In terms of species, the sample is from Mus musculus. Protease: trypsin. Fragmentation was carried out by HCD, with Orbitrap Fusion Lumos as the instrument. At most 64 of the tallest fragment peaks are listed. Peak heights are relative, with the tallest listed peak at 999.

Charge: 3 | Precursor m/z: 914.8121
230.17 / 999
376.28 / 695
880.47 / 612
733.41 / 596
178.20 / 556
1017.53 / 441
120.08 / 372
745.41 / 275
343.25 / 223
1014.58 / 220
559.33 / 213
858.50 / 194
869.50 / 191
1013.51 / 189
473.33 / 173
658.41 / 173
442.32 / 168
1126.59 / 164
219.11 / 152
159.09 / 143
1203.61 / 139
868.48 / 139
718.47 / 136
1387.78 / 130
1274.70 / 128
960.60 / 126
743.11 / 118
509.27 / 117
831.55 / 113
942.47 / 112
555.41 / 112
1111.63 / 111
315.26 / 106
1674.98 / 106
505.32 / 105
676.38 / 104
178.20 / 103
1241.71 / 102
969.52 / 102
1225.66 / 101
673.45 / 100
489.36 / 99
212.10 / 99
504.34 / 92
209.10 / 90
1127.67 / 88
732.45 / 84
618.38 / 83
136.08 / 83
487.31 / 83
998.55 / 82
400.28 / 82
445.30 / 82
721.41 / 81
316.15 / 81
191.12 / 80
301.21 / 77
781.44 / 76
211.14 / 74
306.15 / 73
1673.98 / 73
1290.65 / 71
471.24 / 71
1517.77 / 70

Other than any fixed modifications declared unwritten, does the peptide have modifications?
Yes, record a TMT 6/10/11-plex tag on K23.

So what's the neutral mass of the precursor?
The m/z less the proton mass (1.00728), all multiplied by 3, is 2741.414 Da.

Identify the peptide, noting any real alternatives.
{"FASLDVTHAALVNSLWHFGGNEK(tmt)": 0.99}

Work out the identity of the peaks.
{"Imm-F": 120.08, "Imm-W": 159.09, "a(2)": 191.12, "b(2)": 219.11, "whole tag": 230.17, "b(3)": 306.15, "SLD internal": 316.15, "y(1)": 376.28, "y(2)-H2O": 487.31, "y(2)": 505.32, "y(7)²⁺": 509.27, "y(4)": 676.38, "y(5)": 733.41, "y(6)": 880.47, "b(9)": 942.47, "b(10)": 1013.51, "y(7)": 1017.53, "b(11)": 1126.59, "y(8)": 1203.61, "b(12)": 1225.66, "y(11)": 1517.77}

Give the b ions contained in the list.
b2, b3, b9, b10, b11 and b12.

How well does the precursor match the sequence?
Error in ppm: +0.6 (calculated m/z 914.8116).

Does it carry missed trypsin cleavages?
No.

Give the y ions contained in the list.
y1, y2, y4, y5, y6, y7, y8 and y11.